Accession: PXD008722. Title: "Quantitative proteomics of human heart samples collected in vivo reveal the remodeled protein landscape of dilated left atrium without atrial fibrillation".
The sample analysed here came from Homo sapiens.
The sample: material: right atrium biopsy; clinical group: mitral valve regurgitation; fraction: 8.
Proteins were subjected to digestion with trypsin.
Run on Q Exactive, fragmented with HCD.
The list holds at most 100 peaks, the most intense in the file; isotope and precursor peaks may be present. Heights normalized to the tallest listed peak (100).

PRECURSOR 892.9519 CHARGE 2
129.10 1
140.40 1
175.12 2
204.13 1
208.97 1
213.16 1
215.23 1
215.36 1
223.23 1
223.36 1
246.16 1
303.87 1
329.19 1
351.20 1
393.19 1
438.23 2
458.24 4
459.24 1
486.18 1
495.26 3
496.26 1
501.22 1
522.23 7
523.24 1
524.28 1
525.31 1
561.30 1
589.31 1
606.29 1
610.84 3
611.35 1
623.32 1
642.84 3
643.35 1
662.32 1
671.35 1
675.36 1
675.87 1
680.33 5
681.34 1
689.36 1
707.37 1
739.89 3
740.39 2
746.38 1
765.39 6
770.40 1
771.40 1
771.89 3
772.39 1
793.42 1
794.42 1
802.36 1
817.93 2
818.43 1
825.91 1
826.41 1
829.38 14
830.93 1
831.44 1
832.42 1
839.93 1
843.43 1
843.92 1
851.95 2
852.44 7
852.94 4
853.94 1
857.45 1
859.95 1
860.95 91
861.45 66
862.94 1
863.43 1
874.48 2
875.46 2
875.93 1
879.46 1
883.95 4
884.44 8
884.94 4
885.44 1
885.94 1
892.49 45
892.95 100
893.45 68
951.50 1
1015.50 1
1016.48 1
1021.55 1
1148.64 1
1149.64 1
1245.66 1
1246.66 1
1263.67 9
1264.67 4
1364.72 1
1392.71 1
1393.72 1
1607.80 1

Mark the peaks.
y1 +R: 175.12
y2 +A: 246.16
y3 +M[Oxidation]: 393.19
y4 +E: 522.23
y8: 1015.50
y10^2 +IR: 642.84
y11^2 +E: 707.37
y12^2 +E: 771.89
b4: 501.22
b6 +IR: 770.40
b9 +HLK: 1148.64
b10 +D: 1263.67
b11 +E: 1392.71
y3-CH4SO: 329.19
y4-CH4SO: 458.24
y8-CH4SO: 951.50
y10-CH4SO^2: 610.84
y11-CH4SO^2: 675.36
y12-CH4SO^2: 739.89
b10-H2O: 1245.66
a11: 1364.72
precursor-CH4SO^2: 860.95
precursor-H2O^2: 883.95
precursor-NH3^2: 884.44
precursor^2: 892.95
y4-CH4SO iso1: 459.24
y4 iso1: 523.24
y10-CH4SO^2 iso1: 611.35
y10^2 iso1: 643.35
y11-CH4SO^2 iso1: 675.87
y12-CH4SO^2 iso1: 740.39
b6 iso1: 771.40
y12^2 iso1: 772.39
precursor-CH4SO^2 iso1: 861.45
precursor-NH3^2 iso1: 884.94
precursor-NH3^2 iso2: 885.44
precursor-NH3^2 iso3: 885.94
precursor^2 iso1: 893.45
b9 iso1: 1149.64
b10-H2O iso1: 1246.66
b10 iso1: 1264.67
b11 iso1: 1393.72

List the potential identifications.
LEEEIRHLKDEM[Oxidation]AR (secure)

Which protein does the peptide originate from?
Desmin (DES, P17661), residues 370 to 383.

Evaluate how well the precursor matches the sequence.
The mass error is +0.3 ppm, as the calculated m/z is 892.9516.

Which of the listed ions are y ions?
y1, y2, y3, y4, y8, y10, y11 and y12.

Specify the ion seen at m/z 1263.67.
Peak at m/z 1263.67, assigned b10: the first 10 residues (LEEEIRHLKD), charge 1+.